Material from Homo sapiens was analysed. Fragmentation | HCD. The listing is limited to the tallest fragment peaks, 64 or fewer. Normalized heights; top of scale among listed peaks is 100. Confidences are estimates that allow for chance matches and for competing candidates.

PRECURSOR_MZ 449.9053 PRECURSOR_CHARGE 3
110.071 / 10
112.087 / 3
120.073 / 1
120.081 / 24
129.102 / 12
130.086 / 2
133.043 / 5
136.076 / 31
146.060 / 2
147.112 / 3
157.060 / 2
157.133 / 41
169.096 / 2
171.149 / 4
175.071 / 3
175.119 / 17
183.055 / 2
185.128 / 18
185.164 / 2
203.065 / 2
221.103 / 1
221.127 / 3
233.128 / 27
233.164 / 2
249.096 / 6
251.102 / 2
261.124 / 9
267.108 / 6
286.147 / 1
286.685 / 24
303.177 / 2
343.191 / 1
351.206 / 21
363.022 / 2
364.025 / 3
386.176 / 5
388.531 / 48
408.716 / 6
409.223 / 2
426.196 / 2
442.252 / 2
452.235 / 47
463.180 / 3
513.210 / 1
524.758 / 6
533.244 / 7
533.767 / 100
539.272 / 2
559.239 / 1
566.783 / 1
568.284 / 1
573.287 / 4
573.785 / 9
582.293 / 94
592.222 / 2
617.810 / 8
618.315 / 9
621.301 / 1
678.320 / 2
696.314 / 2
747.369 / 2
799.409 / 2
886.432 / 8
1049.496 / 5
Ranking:
1) LAPYSDELRQR | 0.99
Modifications: none
Molecular formula: C58H94N18O19
Theoretical neutral mass: 1346.6943 Da
Mass error: -0.1 ppm
Explained intensity: 82%
Protein's organism: Homo sapiens
Observed mass: 1346.694 Da
Residues whose order the peaks leave open: L8-R9
Fragment ions:
110.071 / 10 ?
112.087 / 3 imm R-NH3
120.073 / 1 ?
120.081 / 24 ?
129.102 / 12 ?
130.086 / 2 ?
133.043 / 5 ?
136.076 / 31 imm Y
146.060 / 2 ?
147.112 / 3 ?
157.060 / 2 ?
157.133 / 41 a(2)
169.096 / 2 internal-AP
171.149 / 4 ?
175.071 / 3 internal-SD-CO
175.119 / 17 y(1)
183.055 / 2 ?
185.128 / 18 b(2)
185.164 / 2 ?
203.065 / 2 internal-SD
221.103 / 1 ?
221.127 / 3 ?
233.128 / 27 internal-PY-CO
233.164 / 2 ?
249.096 / 6 ?
251.102 / 2 internal-YS
261.124 / 9 internal-PY
267.108 / 6 ?
286.147 / 1 y(2)-NH3
286.685 / 24 y(4)++
303.177 / 2 y(2)
343.191 / 1 ?
351.206 / 21 y(5)++
363.022 / 2 ?
364.025 / 3 ?
386.176 / 5 ?
388.531 / 48 y(9)+++
408.716 / 6 y(6)++
409.223 / 2 ?
426.196 / 2 ?
442.252 / 2 y(3)-NH3
452.235 / 47 y(7)++
463.180 / 3 internal-PYSD
513.210 / 1 ?
524.758 / 6 y(8)-H2O++
533.244 / 7 ?
533.767 / 100 y(8)++
539.272 / 2 ?
559.239 / 1 ?
566.783 / 1 ?
568.284 / 1 ?
573.287 / 4 y(9)-H2O++
573.785 / 9 y(9)-NH3++
582.293 / 94 y(9)++
592.222 / 2 internal-PYSDE
617.810 / 8 y(10)++
618.315 / 9 y(10)++ iso1
621.301 / 1 ?
678.320 / 2 ?
696.314 / 2 ?
747.369 / 2 ?
799.409 / 2 y(6)-NH3
886.432 / 8 y(7)-NH3
1049.496 / 5 y(8)-NH3